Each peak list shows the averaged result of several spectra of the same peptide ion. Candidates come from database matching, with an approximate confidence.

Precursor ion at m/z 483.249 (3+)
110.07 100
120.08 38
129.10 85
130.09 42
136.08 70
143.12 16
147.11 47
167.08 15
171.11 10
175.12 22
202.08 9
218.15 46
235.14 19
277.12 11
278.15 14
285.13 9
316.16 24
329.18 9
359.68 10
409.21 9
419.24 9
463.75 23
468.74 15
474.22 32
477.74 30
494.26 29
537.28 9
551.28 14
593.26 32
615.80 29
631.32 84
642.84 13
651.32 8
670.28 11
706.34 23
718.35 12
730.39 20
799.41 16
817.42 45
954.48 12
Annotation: {"imm H": 110.07, "imm F": 120.08, "y1-H2O": 129.10, "y1-NH3": 130.09, "imm Y": 136.08, "y1": 147.11, "y2": 218.15, "a2": 235.14, "int FE": 277.12, "int HF": 285.13, "b5++": 316.16, "y3-H2O": 329.18, "y6++": 359.68, "b7++": 409.21, "b3": 419.24, "b8-H2O++": 468.74, "b8++": 477.74, "y4": 494.26, "b9++": 551.28, "b10++": 615.80, "b5": 631.32, "y11++": 642.84, "b11++": 651.32, "y6": 718.35, "b6": 730.39, "b7-H2O": 799.41, "b7": 817.42, "b8": 954.48}
Candidate: YVRPDVSHFEAK
Est. probability: 99%
Modifications: none | Calculated mass: 1446.7256 Da | Share of listed intensity explained: 80% | Bonds covered: 9 of 11 | Protein match: Ribosome rescue factor SmrB (smrB, P0A8B2) | Protein positions: 74-85 | Stretches of unproven order: V2-R3, P4-D5

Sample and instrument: This sample is of Escherichia coli origin. The method of fragmentation was HCD.